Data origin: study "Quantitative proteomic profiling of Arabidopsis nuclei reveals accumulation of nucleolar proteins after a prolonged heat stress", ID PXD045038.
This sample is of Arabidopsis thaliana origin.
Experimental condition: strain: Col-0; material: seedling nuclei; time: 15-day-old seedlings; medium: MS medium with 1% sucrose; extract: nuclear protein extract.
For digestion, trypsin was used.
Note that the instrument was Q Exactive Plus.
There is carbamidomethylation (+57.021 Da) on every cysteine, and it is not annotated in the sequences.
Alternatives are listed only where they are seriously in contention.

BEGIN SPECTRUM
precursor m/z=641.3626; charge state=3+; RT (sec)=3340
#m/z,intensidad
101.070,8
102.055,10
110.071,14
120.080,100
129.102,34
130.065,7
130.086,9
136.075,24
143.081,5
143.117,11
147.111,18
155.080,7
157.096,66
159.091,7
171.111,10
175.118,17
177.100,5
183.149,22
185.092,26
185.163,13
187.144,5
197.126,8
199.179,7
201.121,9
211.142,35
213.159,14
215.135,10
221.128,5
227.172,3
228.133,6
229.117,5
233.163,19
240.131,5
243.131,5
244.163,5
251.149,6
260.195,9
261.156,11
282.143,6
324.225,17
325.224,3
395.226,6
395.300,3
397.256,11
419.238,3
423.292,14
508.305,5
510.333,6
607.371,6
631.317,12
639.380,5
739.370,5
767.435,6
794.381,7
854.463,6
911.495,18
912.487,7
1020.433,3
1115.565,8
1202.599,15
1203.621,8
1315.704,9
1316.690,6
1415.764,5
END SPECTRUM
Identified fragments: y1 = 147.111; y2 = 260.195; y3 = 397.256; y4 = 510.333; y5 = 639.380; y6 = 767.435; y7 = 854.463; y8 = 911.495; y10 = 1115.565; y11 = 1202.599; y12 = 1315.704; b2 = 185.092; b3 = 282.143; b4 = 395.226; b5 = 508.305; b6 = 607.371; y1-H2O = 129.102; y1-NH3 = 130.086; a2 = 157.096; internal PL-CO = 183.149; internal IV-CO = 185.163; internal LI-CO = 199.179; internal LS = 201.121; internal PL = 211.142; internal IV = 213.159; internal EL-CO = 215.135; internal LI = 227.172; internal EL = 243.131; internal LH = 251.149; internal PLI = 324.225; internal PLIV = 423.292; imm Q = 101.070; imm E = 102.055; imm H = 110.071; imm F = 120.080
Peptide candidates:
  SPPLIVLSGFGSQELHLK - 99%
Formula: C89H144N22O25; Error: -0.7 ppm; Cleavages seen: 15 of 17; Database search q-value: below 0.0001; Precursor neutral mass: 1921.066 Da; Order taken from the database: S1-P2, G9-F10